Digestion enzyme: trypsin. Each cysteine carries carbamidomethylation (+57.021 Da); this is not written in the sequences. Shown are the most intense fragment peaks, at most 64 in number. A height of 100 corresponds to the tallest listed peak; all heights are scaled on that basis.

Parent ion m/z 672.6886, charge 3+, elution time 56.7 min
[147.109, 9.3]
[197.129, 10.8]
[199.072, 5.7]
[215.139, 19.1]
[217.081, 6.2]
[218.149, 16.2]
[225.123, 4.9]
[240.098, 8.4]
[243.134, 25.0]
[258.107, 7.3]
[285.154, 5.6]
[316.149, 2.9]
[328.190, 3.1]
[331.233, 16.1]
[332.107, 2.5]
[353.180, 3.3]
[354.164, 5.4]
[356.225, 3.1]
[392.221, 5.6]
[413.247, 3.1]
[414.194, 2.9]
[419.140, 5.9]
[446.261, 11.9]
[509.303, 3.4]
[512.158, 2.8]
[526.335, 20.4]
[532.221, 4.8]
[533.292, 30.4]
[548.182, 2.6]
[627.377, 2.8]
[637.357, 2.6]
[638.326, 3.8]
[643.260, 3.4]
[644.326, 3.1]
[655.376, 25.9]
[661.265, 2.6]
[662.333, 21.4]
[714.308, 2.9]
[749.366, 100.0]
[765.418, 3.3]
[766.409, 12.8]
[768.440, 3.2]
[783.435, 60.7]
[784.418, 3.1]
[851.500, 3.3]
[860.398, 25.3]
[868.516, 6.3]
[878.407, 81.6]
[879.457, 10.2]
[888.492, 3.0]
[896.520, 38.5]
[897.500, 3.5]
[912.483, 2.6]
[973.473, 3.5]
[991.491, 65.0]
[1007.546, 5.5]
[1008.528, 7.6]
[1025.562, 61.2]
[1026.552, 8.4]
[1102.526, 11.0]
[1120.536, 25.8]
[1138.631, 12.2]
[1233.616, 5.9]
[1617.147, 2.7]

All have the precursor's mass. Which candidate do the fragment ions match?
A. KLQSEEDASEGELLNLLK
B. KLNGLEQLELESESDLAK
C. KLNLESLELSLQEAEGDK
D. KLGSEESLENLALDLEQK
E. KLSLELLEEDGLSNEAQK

Choice B, KLNGLEQLELESESDLAK.

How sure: confident
Matched peaks: 199.072 is int. ES-H2O, 215.139 is int. LE-CO, 217.081 is int. ES, 218.149 is y2, 225.123 is int. LE-H2O, 240.098 is int. EQ-H2O, 243.134 is int. LE, 258.107 is int. EQ, 285.154 is int. LNG, 316.149 is int. SDL, 328.190 is b6++, 331.233 is y3, 332.107 is int. ESD, 356.225 is b3, 392.221 is b7++, 413.247 is b4, 414.194 is int. NGLE, 419.140 is int. SESD, 446.261 is y4, 509.303 is b5-NH3, 526.335 is b5, 533.292 is y5, 627.377 is a6, 637.357 is b6-H2O, 644.326 is y6-H2O, 655.376 is b6, 662.333 is y6, 749.366 is y7, 765.418 is b7-H2O, 766.409 is b7-NH3, 783.435 is b7, 860.398 is y8-H2O, 878.407 is y8, 896.520 is b8, 973.473 is y9-H2O, 991.491 is y9, 1007.546 is b9-H2O, 1008.528 is b9-NH3, 1025.562 is b9, 1102.526 is y10-H2O, 1120.536 is y10, 1138.631 is b10, 1233.616 is y11